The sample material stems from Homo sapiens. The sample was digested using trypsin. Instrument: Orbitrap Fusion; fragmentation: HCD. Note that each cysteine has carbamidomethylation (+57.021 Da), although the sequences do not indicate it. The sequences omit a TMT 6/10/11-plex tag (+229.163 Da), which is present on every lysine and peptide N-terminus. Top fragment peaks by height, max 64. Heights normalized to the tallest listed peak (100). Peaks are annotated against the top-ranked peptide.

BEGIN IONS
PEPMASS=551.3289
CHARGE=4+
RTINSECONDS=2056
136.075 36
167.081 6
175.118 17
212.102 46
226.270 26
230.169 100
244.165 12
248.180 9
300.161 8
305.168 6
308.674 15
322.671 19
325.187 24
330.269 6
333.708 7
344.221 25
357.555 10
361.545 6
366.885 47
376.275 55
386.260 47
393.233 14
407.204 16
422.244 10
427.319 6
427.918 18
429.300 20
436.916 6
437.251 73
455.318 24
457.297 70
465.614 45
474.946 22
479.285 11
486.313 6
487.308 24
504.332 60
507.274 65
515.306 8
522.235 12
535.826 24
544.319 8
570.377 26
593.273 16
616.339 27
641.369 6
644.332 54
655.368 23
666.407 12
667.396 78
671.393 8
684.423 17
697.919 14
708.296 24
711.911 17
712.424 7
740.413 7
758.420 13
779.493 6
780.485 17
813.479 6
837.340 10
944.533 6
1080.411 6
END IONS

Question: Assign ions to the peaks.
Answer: 376.275 y_1 +K, 504.332 y_2 +Q, 667.396 y_3 +Y, 780.485 y_4 +L, 393.233 b_1 +Y, 507.274 b_2 +N, 644.332 b_3 +H, 322.671 b_3++, 366.885 b_5+++ +PK, 655.368 b_7++ +PN, 437.251 b_7+++, 711.911 b_8++ +L, 474.946 b_8+++, 487.308 y_2-NH3, 544.319 y_7-NH3++, 479.285 a_2, 616.339 a_3, 212.102 int. PN, 325.187 int. PNL, 427.319 int. PK-CO, 455.318 int. PK, 666.407 int. PKPN, 779.493 int. PKPNL, 136.075 Y immonium, 230.169 tag ion

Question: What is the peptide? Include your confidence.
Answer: YNHPKPNLLYQK
Assignment confidence: very strong, 99%

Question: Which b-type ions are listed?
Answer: b1, b2, b3, b5, b7 and b8.

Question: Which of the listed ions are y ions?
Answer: y1, y2, y3 and y4.

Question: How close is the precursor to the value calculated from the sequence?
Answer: Calculation gives m/z 551.3305, hence an error of -2.9 ppm.